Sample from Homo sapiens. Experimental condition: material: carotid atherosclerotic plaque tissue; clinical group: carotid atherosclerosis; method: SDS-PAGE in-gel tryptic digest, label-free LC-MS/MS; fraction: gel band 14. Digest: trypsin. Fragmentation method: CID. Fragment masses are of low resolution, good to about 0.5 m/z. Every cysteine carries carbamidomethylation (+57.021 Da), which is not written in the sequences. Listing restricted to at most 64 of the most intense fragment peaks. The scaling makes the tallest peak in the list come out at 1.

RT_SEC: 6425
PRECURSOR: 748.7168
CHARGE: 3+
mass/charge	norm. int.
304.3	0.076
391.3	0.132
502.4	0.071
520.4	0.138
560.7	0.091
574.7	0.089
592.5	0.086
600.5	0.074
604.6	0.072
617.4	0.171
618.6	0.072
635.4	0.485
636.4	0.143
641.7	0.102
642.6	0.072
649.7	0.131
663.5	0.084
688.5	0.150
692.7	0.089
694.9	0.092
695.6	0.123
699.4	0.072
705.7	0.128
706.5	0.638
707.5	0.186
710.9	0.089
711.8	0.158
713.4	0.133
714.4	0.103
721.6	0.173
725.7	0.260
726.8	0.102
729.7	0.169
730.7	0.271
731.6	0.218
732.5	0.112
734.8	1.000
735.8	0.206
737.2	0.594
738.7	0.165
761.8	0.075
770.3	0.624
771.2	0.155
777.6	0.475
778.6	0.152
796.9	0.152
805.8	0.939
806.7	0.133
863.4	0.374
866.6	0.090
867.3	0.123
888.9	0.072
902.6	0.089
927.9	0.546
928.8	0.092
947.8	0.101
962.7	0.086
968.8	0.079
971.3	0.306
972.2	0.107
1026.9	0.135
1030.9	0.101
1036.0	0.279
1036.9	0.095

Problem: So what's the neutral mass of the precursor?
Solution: Applying (m/z − 1.00728) × 3 yields 2243.129 Da.

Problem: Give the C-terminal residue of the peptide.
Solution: Arginine, i.e. R.

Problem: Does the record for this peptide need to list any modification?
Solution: Yes - acetylation on K13.

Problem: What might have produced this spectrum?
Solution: LATALQKLEEAEK[+42.0106]AADESER
Posterior probability: 85%

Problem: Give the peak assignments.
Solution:
y2 304.3
y3 391.3
y4-H2O 502.4
y4 520.4
y10^2+ 574.7
y5-H2O 617.4
y5 635.4
y5 13C 636.4
b12^2+ 649.7
y6-H2O 688.5
y6 706.5
y6 13C 707.5
b13-H2O^2+ 725.7
b13^2+ 734.8
b14^2+ 770.3
y7 777.6
y7 13C 778.6
b15^2+ 805.8
b16^2+ 863.4
b17^2+ 927.9
y8 947.8
b9 968.8
b18^2+ 971.3
y18^2+ 1030.9

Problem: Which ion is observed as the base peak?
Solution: m/z 734.8 is identified as b13^2+, representing the first 13 residues (LATALQKLEEAEK), charge 2+.

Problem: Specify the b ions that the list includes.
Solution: b9, b12, b13, b14, b15, b16, b17 and b18.

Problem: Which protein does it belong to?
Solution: Tropomyosin beta chain (TPM2, P07951), residues 106 to 125; it is shared, with other genes numbering 3.

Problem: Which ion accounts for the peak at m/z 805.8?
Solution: The ion b15^2+ gives the peak at m/z 805.8; it corresponds to the first 15 residues (LATALQKLEEAEKAA), charge 2+.